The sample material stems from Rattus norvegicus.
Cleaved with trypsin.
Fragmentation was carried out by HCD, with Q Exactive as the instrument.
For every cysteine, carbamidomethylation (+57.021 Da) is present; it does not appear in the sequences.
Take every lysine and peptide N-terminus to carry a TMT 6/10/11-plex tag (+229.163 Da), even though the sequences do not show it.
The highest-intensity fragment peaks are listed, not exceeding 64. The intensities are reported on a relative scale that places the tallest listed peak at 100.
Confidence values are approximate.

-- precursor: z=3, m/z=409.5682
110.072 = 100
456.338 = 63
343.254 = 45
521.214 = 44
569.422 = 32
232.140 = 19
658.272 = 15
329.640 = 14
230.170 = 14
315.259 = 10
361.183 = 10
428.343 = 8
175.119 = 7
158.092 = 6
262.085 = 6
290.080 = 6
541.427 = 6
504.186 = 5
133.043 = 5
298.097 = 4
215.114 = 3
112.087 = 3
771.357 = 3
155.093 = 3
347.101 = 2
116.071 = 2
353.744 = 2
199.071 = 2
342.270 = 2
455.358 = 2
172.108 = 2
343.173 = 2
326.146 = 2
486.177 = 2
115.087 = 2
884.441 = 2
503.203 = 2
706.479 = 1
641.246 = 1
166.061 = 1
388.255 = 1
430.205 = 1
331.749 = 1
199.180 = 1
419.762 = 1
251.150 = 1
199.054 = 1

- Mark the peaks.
  y1 +R 175.119; y2 +G 232.140; y3 +E 361.183; y4 +C 521.214; y5 +H 658.272; y5 2+ 329.640; y6 +L 771.357; y7 +L 884.441; b1 +L 343.254; b2 +L 456.338; b3 +L 569.422; b4 +H 706.479; b4 2+ 353.744; y1-NH3 158.092; y2-NH3 215.114; y3-H2O 343.173; y4-H2O 503.203; y4-NH3 504.186; y5-NH3 641.246; a1 315.259; a2 428.343; a3 541.427; internal-LH 251.150; internal-CE-CO 262.085; internal-CE 290.080; internal-HC 298.097; internal-CEG 347.101; H immonium 110.072; R-NH3 immonium 112.087; C(cam) immonium 133.043; cleaved tag 230.170

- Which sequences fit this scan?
  LLLHCEGR - 99%

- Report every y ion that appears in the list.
  y1, y2, y3, y4, y5, y6 and y7.

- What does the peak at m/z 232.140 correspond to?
  The ion observed at m/z 232.140 is y2. It represents the last 2 residues (GR), charge 1+.

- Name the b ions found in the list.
  b1, b2, b3 and b4.

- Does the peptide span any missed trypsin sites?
  No missed sites.